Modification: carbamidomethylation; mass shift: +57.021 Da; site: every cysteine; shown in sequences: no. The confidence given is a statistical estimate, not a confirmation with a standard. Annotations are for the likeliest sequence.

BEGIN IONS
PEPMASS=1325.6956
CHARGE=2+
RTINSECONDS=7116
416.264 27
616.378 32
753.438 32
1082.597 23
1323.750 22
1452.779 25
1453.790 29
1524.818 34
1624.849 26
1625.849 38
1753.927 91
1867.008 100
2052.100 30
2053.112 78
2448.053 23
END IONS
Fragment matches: {"y3": 416.264, "y5": 616.378, "y6": 753.438, "y9": 1082.597, "y12": 1323.750, "y13": 1452.779, "y15": 1624.849, "y19": 2052.100, "y13 isotope": 1453.790, "y15 isotope": 1625.849}
Candidates, best first:
- NAQDGISVIQTAEGALTEVHSILQR | 90%
Formula: C112H188N34O40
Mass error: +1.7 ppm
Intensity explained: 47%
Bonds covered: 8 of 24
Measured neutral mass: 2649.377 Da
Residues whose order the peaks leave open: N1-I6, S7-Q10, T11-A12, G14-L16, T17-V19, S21-I22, L23-R25

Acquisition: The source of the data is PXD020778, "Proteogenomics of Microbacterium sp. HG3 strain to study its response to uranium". The analysed material came from Microbacterium sp. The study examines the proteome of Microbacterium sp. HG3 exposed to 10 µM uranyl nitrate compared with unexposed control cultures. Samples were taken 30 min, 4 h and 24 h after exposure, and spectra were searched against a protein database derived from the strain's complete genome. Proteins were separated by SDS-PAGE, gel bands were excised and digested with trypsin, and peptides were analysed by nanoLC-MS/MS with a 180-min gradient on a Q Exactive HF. Recorded for this sample: strain: HG3. The digesting enzyme was trypsin. These spectra were measured on Q Exactive HF.